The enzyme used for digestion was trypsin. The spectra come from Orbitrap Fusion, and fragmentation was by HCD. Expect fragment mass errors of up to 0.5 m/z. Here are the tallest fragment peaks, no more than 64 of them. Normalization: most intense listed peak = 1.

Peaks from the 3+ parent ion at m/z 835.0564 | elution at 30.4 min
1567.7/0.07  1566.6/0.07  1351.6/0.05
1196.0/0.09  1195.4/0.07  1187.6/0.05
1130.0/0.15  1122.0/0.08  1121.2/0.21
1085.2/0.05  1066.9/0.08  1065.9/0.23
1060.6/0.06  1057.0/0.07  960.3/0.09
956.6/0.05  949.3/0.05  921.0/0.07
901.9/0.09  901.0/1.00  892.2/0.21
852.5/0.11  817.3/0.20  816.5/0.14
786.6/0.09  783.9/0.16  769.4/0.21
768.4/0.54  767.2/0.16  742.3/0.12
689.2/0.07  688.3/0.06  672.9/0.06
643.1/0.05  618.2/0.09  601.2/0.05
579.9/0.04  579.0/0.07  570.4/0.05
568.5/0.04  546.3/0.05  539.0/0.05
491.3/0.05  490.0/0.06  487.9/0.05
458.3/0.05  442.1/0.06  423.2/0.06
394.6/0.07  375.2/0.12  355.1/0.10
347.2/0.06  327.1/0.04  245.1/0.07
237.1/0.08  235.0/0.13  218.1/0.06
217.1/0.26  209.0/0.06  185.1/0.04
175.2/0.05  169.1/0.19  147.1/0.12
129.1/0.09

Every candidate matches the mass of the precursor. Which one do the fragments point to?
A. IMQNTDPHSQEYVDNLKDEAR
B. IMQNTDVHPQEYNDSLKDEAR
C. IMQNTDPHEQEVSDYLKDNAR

A (IMQNTDPHSQEYVDNLKDEAR).

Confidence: confident
Annotated peaks:
| m/z | ion |
|---|---|
| 175.2 | y1 |
| 217.1 | a2 |
| 245.1 | b2 |
| 355.1 | b3-H2O |
| 375.2 | y3 |
| 423.2 | y7^2 |
| 490.0 | y4 |
| 618.2 | y5 |
| 783.9 | y13^2 |
| 852.5 | y14^2 |
| 901.0 | y15^2 |
| 960.3 | y8 |
| 1065.9 | y18^2 |
| 1130.0 | y19^2 or b19^2 |
| 1195.4 | y20^2 |
| 1351.6 | y11 |
| 1566.6 | y13 |
| 1567.7 | y13 iso1 |